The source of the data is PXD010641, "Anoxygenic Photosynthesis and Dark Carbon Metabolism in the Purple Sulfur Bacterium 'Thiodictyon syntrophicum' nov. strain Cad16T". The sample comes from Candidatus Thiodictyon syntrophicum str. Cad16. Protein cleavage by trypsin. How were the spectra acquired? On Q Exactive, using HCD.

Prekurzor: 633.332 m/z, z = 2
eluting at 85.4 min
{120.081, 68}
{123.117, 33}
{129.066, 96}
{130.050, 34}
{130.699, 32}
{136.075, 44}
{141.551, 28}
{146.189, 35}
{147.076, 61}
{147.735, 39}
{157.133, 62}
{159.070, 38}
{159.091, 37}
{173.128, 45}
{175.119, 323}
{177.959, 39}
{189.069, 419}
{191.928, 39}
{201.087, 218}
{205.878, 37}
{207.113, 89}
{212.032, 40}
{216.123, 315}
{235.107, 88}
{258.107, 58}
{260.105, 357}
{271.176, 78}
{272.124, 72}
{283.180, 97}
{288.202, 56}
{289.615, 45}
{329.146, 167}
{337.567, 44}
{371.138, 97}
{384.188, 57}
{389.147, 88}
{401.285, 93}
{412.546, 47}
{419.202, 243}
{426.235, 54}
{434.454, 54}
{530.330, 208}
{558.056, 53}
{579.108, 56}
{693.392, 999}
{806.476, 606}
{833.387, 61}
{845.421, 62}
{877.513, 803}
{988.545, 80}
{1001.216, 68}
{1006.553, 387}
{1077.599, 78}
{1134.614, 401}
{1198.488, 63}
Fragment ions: y5 = 693.392, y7 = 877.513, y6 = 806.476, b2 = 189.069, y10 = 1134.614, y8 = 1006.553, b3 = 260.105, y1 = 175.119, int AE = 201.087, y4 = 530.330, int GAEA = 329.146, b4-H2O = 371.138, int GA = 129.066, y3 = 401.285, b4 = 389.147, y8-H2O = 988.545, y2-NH3 = 271.176, y9 = 1077.599, int AEA = 272.124, int GAE = 258.107, y2 = 288.202, imm(Y) = 136.075
Best match: MGAEAIYELLR, probability 0.99
Modifications: none
Calculated mass: 1264.6486 Da
Share of listed intensity explained: 73%
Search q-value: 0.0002
Residues the ladder does not order: none